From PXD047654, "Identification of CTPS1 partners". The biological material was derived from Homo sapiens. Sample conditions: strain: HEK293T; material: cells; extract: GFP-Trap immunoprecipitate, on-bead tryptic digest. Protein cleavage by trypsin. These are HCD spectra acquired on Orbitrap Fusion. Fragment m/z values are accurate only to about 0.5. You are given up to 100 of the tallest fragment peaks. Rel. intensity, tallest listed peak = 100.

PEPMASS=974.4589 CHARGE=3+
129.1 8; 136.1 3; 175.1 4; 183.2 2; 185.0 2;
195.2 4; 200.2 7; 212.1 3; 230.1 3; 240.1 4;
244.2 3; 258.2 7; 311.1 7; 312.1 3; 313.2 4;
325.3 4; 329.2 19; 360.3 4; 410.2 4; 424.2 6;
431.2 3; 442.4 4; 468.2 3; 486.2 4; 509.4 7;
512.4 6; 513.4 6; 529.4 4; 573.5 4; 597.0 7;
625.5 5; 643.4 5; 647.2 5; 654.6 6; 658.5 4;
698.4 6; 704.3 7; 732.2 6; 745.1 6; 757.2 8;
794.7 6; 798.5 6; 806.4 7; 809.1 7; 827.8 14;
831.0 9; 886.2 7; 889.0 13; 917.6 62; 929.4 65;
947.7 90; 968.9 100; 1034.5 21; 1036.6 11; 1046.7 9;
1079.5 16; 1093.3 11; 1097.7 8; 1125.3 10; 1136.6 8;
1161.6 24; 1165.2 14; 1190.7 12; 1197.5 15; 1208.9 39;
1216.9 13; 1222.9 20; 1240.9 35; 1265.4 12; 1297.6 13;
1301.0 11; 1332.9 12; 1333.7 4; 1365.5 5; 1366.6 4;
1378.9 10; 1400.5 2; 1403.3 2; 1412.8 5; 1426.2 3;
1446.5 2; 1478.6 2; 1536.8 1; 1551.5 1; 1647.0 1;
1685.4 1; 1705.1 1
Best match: QEALSGSLADHEYTARPNAFGM[Oxidation]AQANR (0.90)
Chemical formula: C122H189N39O43S; Calculated monoisotopic mass: 2920.3522 Da; Precursor mass error: +0.9 ppm; Protein's organism: Homo sapiens; Measured neutral mass: 2920.355 Da
What each peak is: y1 at 175.1; y3 at 360.3; y11++ at 597.0; y20++ at 1125.3; y22++ at 1197.5; y22+++ at 798.5; y23++ at 1240.9; y23+++ at 827.8; y25++ at 1332.9; y25+++ at 889.0; b2 at 258.2; b3 at 329.2; b4 at 442.4; b5 at 529.4; b2-H2O at 240.1; b3-H2O at 311.1; b4-H2O at 424.2; b5-NH3 at 512.4; a2 at 230.1; b23-H2O++ or b23-NH3++ at 1208.9; imm(Y) at 136.1